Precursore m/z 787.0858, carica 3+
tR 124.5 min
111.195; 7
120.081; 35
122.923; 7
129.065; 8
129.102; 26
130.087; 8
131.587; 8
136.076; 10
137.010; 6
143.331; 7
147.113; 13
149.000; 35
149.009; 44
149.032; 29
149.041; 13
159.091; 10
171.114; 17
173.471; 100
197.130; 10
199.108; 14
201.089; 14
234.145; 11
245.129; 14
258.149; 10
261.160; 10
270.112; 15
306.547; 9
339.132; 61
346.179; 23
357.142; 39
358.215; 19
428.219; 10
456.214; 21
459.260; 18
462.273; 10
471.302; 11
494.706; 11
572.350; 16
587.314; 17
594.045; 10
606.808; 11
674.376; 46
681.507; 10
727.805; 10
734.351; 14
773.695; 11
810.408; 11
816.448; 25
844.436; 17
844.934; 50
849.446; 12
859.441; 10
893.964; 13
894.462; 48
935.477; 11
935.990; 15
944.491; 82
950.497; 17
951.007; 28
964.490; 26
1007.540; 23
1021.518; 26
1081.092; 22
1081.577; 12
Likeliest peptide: TPFLLVGTQ(deam)IDLRDDPSTIEK
Certainty: 0.80
Other contenders: another sequence or form 0.20
Assignments:
Imm-F 120.081
y1-H2O 129.102
y1-NH3 130.087
y1 147.113
a2 171.114
b2 199.108
y2-H2O 258.149
b3 346.179
internal PFL 358.215
b4 459.260
internal PFLL 471.302
b5 572.350
y10++ 587.314
y6 674.376
y15++ 844.934
y16++ 894.462
b17++ 935.477
y17++ 951.007
y18++ 1007.540
y19++ 1081.092

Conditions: Source organism: Homo sapiens. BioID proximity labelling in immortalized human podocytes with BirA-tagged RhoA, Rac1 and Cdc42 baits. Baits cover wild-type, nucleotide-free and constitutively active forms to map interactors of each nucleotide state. Recorded for this sample: material: immortalized podocytes, streptavidin pulldown; treatment: BioID bait Cdc42; genotype: wild type. The protease used was trypsin. Instrument: Orbitrap Fusion.